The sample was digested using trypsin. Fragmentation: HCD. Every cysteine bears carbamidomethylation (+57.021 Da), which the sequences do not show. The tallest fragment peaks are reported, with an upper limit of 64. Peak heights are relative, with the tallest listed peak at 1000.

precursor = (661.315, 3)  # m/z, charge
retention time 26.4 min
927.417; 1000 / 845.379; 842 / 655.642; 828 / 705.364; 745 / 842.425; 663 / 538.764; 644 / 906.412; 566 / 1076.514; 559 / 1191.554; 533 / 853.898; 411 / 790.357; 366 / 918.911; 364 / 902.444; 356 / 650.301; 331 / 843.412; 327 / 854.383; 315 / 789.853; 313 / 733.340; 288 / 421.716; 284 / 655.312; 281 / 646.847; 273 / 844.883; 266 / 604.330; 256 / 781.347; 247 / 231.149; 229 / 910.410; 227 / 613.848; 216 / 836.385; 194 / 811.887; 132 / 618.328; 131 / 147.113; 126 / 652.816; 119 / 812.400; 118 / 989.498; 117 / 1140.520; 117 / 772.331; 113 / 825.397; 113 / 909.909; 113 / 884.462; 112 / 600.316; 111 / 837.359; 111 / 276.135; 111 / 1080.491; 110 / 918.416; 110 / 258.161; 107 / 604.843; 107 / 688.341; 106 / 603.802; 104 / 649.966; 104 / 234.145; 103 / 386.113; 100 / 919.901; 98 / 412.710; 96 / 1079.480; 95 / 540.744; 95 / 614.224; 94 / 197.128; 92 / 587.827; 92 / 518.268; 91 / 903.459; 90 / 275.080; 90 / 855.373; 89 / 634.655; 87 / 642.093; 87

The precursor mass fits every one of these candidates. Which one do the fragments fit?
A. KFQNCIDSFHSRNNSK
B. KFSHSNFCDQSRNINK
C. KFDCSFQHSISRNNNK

A. Matches (b and y ions) = 18 for A, 4 for B and 4 for C.

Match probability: 99%
Peak labels:
147.113: y1
234.145: y2
258.161: b2-H2O
275.080: int NC
276.135: int FQ
412.710: y7-H2O++
421.716: y7++
518.268: b4
538.764: y9++
600.316: y5-H2O
618.328: y5
652.816: y11++
655.312: precursor-H2O+++
655.642: precursor-NH3+++
688.341: y6-NH3
705.364: y6
781.347: y13-NH3++
789.853: y13++
790.357: y13++ 13C
825.397: y7-NH3
842.425: y7
844.883: y14-H2O++
845.379: y14-NH3++
853.898: y14++
906.412: b7
909.909: b15-NH3++
910.410: b15-NH3++ 13C
918.416: b15++
918.911: y15-NH3++
927.417: y15++
989.498: y8
1076.514: y9
1140.520: b9
1191.554: y10